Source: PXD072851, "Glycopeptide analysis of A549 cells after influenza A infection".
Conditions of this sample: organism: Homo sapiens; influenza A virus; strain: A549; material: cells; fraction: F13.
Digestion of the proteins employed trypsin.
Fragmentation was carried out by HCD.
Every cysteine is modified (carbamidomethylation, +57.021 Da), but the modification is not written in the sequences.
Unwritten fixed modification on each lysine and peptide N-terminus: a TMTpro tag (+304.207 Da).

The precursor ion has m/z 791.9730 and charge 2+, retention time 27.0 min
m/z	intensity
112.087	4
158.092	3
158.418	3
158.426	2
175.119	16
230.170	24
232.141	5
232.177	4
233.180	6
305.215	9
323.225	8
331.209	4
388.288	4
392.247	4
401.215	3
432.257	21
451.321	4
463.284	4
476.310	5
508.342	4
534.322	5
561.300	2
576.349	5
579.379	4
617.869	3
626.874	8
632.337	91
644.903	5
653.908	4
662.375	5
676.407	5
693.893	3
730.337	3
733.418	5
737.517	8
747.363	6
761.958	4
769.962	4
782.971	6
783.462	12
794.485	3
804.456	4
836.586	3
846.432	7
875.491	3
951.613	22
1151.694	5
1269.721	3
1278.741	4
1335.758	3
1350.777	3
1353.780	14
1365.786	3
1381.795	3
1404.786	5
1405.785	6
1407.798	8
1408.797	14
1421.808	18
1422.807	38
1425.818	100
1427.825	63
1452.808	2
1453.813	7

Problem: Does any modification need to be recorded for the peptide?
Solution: No, there is none to report.

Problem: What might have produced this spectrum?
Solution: KVDAETVGR [99%]

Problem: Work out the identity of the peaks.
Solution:
175.119: y1+
232.141: y2+
331.209: y3+
432.257: y4+
561.300: y5+
632.337: y6+
747.363: y7+
846.432: y8+
737.517: b1+
836.586: b2+
951.613: b3+
1151.694: b5+
576.349: b5++
626.874: b6++
676.407: b7++
158.092: y1-NH3+
730.337: y7-NH3+
617.869: b6-H2O++
782.971: precursor-H2O++
783.462: precursor-NH3++
112.087: immonium R-NH3
305.215: whole tag

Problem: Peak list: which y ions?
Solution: y1, y2, y3, y4, y5, y6, y7 and y8.

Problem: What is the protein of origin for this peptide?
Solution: Uridine 5'-monophosphate synthase (UMPS, P11172, Homo sapiens), residues 188 to 196.

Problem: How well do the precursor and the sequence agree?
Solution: The deviation from the calculated m/z of 791.9741 is -1.3 ppm.